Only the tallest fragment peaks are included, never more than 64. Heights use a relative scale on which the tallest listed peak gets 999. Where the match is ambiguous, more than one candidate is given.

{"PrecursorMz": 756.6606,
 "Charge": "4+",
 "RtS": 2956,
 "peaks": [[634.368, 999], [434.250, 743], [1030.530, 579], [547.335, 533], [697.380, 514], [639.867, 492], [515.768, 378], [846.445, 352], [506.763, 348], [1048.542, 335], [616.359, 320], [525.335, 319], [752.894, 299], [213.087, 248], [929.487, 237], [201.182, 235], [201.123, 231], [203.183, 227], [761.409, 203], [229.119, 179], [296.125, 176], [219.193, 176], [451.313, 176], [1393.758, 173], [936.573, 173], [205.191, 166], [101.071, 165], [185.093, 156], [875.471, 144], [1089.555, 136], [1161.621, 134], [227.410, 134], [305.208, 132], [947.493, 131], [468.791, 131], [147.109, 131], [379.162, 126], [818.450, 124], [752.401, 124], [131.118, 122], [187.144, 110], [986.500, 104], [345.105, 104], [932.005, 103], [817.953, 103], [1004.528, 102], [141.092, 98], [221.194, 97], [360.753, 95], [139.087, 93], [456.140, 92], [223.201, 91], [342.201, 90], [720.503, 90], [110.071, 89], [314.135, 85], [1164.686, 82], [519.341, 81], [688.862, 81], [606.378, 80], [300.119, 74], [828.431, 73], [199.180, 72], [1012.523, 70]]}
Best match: (itraq8)-EISPDTTLLDLQN(deam)NDISELRK(itraq8)
Estimated confidence: 0.95
Other candidates: (itraq8)-EISPDTTLLDLQNN(deam)DISELRK(itraq8) (prob. 0.05)
These differ only in where the modification sits.
Elemental formula: C116[13C]14H219N33[15N]2O46
Mass error: -5.0 ppm
Cleavages seen: 17 of 20
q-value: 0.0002
Protein's organism: Capra hircus
Observed mass: 3022.613 Da
Residues the ladder does not order: P4-D5, S17-E18, L19-R20
Matched peaks, assuming the first: y1 (451.313), y3 (720.503), y3++ (360.753), y5 (936.573), y5++ (468.791), y6++ (525.335), y7 (1164.686), y8++ (639.867), y9 (1393.758), y9++ (697.380), y10++ (761.409), y11++ (817.953), y12++ (875.471), y13++ (932.005), b1 (434.250), b2 (547.335), b3 (634.368), b5 (846.445), b6 (947.493), b7 (1048.542), b8 (1161.621), y9-NH3++ (688.862), y10-NH3++ (752.894), b3-H2O (616.359), b5-H2O (828.431), b6-H2O (929.487), b7-H2O (1030.530), a2 (519.341), a3 (606.378), a5 (818.450), parent-NH3++++ (752.401), int(SP) (185.093), int(IS) (201.123), int(PD) (213.087), int(LD) (229.119), int(PDT-H2O) (296.125), int(SPD) (300.119), int(PDT) (314.135), int(LLD) (342.201), int(N(deam)ND) (345.105), immonium Q (101.071)

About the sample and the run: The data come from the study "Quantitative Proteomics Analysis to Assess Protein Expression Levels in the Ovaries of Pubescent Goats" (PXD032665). The sample was obtained from Capra hircus. The proteins were cleaved with trypsin. The mass spectrometer used for acquisition was Q Exactive HF.